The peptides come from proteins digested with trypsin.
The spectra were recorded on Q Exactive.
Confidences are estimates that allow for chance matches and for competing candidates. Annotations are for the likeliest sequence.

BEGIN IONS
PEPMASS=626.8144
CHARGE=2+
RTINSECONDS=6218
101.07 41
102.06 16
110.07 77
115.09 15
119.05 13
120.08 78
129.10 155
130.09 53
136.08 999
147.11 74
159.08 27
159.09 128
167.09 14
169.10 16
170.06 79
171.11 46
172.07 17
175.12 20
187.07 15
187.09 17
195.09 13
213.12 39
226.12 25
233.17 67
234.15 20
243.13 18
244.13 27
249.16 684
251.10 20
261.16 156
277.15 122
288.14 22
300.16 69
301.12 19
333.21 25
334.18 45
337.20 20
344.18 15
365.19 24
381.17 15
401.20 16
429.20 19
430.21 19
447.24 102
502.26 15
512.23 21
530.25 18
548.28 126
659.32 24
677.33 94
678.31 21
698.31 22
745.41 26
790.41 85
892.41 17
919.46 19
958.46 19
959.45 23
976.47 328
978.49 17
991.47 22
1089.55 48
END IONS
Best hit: unidentified
Observed mass: 1251.614 Da